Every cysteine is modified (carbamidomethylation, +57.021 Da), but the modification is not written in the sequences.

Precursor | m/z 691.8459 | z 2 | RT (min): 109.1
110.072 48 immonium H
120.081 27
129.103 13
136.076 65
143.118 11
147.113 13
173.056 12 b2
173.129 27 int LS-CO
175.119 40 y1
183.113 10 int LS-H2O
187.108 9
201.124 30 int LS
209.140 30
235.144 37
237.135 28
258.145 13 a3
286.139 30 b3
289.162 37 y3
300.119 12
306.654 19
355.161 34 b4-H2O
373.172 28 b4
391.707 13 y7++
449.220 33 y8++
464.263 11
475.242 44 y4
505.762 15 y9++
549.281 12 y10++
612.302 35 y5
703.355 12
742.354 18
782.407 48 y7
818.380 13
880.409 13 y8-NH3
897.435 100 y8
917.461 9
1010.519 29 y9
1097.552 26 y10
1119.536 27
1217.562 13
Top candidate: GDLSLN(deam)GIHWGGR
Confidence: confident
Alternative assignments: none found
Modifications: deamidation on N6 | Formula: C60H91N19O19 | Theoretical neutral mass: 1381.6739 Da | Error: +2.4 ppm | Bond coverage: 9 of 12 | Source protein: Galectin (lec-4, Q9GNP5) | Position in protein: 136-148 | Protein's organism: Caenorhabditis elegans

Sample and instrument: Species in the dataset: Caenorhabditis elegans and Homo sapiens. Proteins were cut into peptides with trypsin. Data were collected with HCD fragmentation on Q Exactive HF.